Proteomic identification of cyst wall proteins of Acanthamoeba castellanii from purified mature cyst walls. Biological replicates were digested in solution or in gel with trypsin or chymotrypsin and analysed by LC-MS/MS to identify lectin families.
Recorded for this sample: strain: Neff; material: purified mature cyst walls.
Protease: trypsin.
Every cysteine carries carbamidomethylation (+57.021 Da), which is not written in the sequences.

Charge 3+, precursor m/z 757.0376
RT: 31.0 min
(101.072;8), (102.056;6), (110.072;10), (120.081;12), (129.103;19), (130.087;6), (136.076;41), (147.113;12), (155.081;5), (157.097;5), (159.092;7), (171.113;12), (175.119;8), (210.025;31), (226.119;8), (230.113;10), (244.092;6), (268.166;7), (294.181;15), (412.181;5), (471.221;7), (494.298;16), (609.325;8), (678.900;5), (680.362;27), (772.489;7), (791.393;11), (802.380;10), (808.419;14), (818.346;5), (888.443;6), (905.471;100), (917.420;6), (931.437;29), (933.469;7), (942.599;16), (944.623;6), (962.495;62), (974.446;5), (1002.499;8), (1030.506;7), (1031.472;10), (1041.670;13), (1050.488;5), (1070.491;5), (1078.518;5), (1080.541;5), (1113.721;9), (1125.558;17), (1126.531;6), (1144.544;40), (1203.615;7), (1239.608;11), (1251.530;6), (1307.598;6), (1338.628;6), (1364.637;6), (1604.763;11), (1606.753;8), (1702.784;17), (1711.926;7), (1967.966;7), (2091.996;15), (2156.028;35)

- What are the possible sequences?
  #1 IGSM[+15.9949]LFHEVNYGPQADSLFK: very high, 99%

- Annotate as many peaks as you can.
  101.072  imm Q
102.056  imm E
110.072  imm H
120.081  imm F
129.103  y1-18
130.087  y1-17
136.076  imm Y
147.113  y1
155.081  int(GP)
171.113  b2
226.119  int(PQ)
294.181  y2
412.181  int(PQAD)
494.298  y4
609.325  y5
680.362  y6
791.393  y7-17
808.419  y7
888.443  y8-17
905.471  y8
931.437  b8
962.495  y9
1030.506  b9
1078.518  y19^2+
1080.541  b10-64
1125.558  y10
1126.531  b10-18
1144.544  b10
1239.608  y11
1307.598  b11
1364.637  b12
1604.763  y14
2156.028  y19

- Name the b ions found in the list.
  b2, b8, b9, b10, b11 and b12.